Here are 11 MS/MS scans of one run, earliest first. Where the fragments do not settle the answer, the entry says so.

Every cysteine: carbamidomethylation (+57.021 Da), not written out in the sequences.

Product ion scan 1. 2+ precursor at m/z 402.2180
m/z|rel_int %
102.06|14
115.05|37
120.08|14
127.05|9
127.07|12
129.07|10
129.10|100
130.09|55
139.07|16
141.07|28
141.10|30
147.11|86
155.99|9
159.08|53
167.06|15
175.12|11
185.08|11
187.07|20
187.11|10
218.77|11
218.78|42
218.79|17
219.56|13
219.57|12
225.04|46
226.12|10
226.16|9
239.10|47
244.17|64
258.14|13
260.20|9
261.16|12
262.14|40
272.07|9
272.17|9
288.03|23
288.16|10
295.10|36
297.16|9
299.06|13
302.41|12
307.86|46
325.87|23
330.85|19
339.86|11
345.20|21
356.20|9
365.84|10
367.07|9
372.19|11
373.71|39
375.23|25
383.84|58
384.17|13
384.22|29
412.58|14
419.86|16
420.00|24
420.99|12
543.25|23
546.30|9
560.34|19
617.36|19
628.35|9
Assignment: no peptide assigned

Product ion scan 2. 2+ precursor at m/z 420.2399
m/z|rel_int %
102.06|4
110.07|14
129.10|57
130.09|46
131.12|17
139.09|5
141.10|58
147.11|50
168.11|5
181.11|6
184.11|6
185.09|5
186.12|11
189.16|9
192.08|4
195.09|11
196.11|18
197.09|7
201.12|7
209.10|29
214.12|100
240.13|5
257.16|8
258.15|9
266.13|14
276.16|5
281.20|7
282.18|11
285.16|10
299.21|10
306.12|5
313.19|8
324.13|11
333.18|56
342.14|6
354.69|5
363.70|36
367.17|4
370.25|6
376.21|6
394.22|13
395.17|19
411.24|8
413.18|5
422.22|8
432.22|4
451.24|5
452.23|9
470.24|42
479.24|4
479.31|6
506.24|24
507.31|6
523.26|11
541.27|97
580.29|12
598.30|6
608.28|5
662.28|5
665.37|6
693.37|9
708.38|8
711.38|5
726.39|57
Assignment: KLQHEGK [65%] or LSNHQLK [15%] or KLQHGEK [10%]
Fragment annotation (best match): imm(E) at 102.06, imm(H) at 110.07, y(1)-H2O at 129.10, y(1)-NH3 at 130.09, y(1) at 147.11, y(2)-H2O at 186.12, HEG-H2O internal at 306.12, HEG internal at 324.13, y(3) at 333.18, b(3) at 370.25, QHE internal at 395.17, prec-H2O++ at 411.24, y(4)-H2O at 452.23, y(4) at 470.24, a(4) at 479.31, b(4) at 507.31, y(5)-H2O at 580.29, y(5) at 598.30, a(6) at 665.37, b(6) at 693.37, y(6) at 711.38

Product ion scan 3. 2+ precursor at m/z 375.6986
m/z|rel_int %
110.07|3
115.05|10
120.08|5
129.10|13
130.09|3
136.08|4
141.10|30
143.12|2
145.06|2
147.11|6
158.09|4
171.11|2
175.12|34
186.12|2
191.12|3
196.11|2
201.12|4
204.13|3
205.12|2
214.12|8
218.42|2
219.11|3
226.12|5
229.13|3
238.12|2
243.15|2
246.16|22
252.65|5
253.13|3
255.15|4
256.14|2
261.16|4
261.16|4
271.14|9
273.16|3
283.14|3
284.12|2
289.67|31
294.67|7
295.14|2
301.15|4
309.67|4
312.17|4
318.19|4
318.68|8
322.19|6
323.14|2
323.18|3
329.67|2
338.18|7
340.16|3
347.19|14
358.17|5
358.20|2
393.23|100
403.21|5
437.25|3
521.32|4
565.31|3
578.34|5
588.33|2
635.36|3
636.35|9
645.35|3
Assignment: GKGDFAR [80%]
Fragment annotation: imm(F) at 120.08, y(1)-NH3 at 158.09, y(1) at 175.12, b(2) at 186.12, FA-CO internal at 191.12, FA internal at 219.11, b(3)-NH3 at 226.12, y(2)-NH3 at 229.13, b(3) at 243.15, y(2) at 246.16, y(5)++ at 283.14, KGD internal at 301.15, y(6)-H2O++ at 338.18, b(4)-H2O at 340.16, y(6)++ at 347.19, b(4) at 358.17, y(3) at 393.23

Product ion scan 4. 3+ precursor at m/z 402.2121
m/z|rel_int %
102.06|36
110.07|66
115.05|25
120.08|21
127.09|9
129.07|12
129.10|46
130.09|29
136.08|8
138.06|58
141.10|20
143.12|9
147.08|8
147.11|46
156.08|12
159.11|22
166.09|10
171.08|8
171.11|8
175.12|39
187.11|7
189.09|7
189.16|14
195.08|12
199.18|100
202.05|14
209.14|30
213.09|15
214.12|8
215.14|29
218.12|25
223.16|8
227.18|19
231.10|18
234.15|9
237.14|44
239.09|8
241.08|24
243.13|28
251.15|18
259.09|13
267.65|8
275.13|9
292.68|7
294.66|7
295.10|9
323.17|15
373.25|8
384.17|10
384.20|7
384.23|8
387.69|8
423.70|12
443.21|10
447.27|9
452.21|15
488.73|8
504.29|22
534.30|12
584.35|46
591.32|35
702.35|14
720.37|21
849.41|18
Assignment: LLEEESSK(+114.04)R [90%]
Fragment annotation: imm(E) at 102.06, y(1) at 175.12, a(2) at 199.18, b(2) at 227.18, y(3) at 504.29, y(4) at 591.32, y(5) at 720.37, y(6) at 849.41

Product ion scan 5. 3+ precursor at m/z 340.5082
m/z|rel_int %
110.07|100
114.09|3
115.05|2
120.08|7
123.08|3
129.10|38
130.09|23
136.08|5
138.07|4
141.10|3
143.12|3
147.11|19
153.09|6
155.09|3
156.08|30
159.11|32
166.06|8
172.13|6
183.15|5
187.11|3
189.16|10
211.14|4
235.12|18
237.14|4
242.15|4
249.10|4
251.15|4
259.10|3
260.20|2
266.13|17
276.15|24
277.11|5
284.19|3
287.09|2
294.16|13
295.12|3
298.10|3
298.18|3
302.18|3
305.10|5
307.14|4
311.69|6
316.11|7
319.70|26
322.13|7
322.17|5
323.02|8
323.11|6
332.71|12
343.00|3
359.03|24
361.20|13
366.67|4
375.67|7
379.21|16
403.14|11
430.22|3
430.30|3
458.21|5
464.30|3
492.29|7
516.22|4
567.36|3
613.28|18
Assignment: unidentified

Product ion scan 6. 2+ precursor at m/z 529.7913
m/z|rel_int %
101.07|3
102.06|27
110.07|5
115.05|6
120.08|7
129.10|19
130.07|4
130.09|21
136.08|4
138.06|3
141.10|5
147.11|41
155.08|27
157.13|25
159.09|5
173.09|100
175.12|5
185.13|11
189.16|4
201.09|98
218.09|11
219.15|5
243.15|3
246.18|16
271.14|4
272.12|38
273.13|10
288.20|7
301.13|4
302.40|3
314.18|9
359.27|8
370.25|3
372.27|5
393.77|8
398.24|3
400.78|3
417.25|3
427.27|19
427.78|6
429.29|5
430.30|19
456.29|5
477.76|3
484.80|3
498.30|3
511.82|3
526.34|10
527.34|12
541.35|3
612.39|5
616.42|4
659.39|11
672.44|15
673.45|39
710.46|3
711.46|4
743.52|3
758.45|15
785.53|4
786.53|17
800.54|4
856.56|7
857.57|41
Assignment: NWVK(+114.04)ELR [80%]
Fragment annotation: imm(E) at 102.06, imm(W) at 159.09, y(1) at 175.12, a(2) at 273.13, y(2) at 288.20, b(2) at 301.13, y(3) at 417.25, y(4) at 659.39, y(5) at 758.45

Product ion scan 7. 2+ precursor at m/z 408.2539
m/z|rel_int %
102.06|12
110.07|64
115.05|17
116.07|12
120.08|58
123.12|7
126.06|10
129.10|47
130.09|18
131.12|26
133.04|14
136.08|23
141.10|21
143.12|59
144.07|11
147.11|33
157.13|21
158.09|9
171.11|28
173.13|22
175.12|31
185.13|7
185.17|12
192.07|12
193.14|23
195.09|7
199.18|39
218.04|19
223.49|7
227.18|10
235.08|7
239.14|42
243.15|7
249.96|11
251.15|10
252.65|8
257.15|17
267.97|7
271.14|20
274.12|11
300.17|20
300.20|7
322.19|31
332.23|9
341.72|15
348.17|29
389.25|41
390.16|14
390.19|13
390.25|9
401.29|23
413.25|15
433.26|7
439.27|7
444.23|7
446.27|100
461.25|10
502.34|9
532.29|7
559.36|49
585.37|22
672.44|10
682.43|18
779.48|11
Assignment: no confident match

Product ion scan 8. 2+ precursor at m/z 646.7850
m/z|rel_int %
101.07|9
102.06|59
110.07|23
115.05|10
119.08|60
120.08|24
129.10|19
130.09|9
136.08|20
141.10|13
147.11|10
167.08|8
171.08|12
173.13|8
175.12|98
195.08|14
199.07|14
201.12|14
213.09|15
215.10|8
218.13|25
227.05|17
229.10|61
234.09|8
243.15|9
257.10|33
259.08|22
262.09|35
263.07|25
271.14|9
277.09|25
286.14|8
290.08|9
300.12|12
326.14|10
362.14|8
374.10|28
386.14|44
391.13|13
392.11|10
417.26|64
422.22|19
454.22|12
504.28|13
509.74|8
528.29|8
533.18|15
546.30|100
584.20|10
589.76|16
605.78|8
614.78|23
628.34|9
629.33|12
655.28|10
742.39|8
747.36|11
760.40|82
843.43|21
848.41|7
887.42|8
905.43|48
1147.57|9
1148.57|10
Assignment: no reliable match

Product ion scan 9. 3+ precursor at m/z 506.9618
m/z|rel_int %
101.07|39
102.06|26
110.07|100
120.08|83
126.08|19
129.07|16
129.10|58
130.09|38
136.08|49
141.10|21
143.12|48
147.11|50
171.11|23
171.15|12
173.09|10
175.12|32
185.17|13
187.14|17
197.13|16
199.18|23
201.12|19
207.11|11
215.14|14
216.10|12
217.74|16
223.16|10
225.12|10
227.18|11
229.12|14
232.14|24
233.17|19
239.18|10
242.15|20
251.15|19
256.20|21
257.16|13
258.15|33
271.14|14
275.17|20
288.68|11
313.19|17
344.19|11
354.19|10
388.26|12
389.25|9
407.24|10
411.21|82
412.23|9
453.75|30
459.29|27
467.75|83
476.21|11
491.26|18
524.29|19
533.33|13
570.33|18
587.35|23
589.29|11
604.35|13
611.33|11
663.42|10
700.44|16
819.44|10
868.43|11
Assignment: TK(+114.04)FISQLQALQK [99%]
Fragment annotation: imm(Q) at 101.07, imm(F) at 120.08, y(1)-H2O at 129.10, y(1)-NH3 at 130.09, y(1) at 147.11, y(2)-H2O at 257.16, y(2)-NH3 at 258.15, y(2) at 275.17, LQA internal at 313.19, b(2) at 344.19, y(3) at 388.26, y(4) at 459.29, b(3) at 491.26, y(5)-NH3 at 570.33, y(5) at 587.35, b(4) at 604.35, y(6) at 700.44, b(6) at 819.44

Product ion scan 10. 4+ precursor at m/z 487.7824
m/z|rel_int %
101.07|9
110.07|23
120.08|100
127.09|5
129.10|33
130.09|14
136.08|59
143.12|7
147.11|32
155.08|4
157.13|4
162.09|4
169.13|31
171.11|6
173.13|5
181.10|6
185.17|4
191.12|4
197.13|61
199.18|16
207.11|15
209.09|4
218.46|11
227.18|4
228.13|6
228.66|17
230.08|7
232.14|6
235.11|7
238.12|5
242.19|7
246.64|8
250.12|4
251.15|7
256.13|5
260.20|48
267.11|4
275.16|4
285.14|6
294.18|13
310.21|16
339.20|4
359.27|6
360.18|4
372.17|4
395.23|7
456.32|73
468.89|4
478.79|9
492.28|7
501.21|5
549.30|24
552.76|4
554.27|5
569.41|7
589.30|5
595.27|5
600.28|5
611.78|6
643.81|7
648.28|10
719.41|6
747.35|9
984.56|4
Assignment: EPLK(+114.04)LHAVVQGLGPTFK [90%]
Fragment annotation: imm(Q) at 101.07, imm(H) at 110.07, imm(F) at 120.08, y(1)-H2O at 129.10, y(1)-NH3 at 130.09, y(1) at 147.11, b(2)-H2O at 209.09, GLG internal at 228.13, GPT-H2O internal at 238.12, y(4)++ at 246.64, GPT internal at 256.13, y(5)++ at 275.16, y(2) at 294.18, b(5)-H2O++ at 339.20, y(3) at 395.23, y(4) at 492.28, y(5) at 549.30, y(7) at 719.41, b(8)-H2O at 984.56

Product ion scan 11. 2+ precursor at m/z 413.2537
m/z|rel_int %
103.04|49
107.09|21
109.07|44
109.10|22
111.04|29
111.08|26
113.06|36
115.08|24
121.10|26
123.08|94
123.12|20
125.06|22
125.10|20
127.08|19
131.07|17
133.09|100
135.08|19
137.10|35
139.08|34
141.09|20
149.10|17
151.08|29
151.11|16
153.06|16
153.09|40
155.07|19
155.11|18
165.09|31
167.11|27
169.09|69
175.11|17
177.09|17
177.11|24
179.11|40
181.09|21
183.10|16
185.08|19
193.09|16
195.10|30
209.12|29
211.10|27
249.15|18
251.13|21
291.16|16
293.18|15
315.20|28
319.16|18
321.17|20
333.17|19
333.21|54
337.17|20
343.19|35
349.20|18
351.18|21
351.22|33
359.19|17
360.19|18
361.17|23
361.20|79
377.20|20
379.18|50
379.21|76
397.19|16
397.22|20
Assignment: unknown

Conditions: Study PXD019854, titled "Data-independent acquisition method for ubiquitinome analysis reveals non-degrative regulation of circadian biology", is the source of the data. Sampled organism(s): Homo sapiens. Experimental condition: strain: U2OS; material: cells; treatment: MG132 (proteasome inhibitor); dose: 10 µM; time: 4 h; medium: DMEM with 10% fetal bovine serum; extract: diGly (K-ε-GG) antibody enrichment; fraction: pool P2. Proteins were cut into peptides with trypsin. The mass spectrometer used was Q Exactive, with HCD as the fragmentation method.